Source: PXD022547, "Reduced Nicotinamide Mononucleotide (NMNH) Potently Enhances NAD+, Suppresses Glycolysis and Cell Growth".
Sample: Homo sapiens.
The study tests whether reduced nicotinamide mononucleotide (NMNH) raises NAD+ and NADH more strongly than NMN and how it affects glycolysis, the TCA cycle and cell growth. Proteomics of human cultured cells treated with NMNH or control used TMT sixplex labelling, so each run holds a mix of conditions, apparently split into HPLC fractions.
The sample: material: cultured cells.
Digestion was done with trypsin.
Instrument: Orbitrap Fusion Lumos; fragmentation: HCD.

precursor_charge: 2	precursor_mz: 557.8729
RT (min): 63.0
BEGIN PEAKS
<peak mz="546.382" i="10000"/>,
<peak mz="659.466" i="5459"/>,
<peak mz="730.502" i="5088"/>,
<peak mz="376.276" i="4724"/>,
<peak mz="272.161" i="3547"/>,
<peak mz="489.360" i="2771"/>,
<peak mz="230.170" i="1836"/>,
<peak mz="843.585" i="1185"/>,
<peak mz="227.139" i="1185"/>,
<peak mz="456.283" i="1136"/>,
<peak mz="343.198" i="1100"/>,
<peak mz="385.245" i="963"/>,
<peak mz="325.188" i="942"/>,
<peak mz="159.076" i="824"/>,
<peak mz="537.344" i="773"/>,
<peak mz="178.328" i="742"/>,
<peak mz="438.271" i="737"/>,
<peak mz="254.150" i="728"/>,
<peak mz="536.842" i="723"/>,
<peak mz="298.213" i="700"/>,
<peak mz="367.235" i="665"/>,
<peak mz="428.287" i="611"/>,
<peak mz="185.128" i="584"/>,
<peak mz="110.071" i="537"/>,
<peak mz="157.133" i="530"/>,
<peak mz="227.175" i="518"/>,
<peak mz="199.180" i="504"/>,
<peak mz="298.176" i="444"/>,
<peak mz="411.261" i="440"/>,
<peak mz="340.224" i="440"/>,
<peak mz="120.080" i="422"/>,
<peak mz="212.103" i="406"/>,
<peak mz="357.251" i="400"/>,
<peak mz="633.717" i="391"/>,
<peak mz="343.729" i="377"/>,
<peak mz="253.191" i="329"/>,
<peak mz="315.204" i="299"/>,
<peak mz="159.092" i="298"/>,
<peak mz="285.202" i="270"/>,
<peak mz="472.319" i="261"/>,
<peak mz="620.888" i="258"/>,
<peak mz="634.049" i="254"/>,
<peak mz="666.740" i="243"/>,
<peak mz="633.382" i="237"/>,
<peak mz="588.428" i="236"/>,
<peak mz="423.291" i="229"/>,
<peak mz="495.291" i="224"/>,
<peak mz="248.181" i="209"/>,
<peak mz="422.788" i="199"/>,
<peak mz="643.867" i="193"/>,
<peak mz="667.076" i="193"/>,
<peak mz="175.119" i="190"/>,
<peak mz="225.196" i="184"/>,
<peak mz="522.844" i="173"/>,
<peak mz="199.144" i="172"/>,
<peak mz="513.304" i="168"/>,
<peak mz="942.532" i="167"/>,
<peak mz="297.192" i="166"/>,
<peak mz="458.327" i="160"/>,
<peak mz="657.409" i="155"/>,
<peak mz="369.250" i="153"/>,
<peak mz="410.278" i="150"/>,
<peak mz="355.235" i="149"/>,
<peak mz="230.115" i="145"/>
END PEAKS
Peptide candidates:
1. SALLALGLK(tmt) (very strong)
Chemical formula: C49[13C]4H96N11[15N]O13
Calculated monoisotopic mass: 1113.7324 Da
Observed mass: 1113.731 Da
Order not shown by the fragments: S1-A2
Annotation:
y1	376.276
y2	489.360
y3	546.382
y4	659.466
y5	730.502
y6	843.585
b2	159.076
b3	272.161
b4	385.245
b5	456.283
b3-18	254.150
b4-18	367.235
b5-18	438.271
a4	357.251
a5	428.287
internal AL-28	157.133
internal AL	185.128
internal LL-28	199.180
internal LL	227.175
internal ALL	298.213
internal LALG	355.235
internal ALLA	369.250
cleaved tag	230.170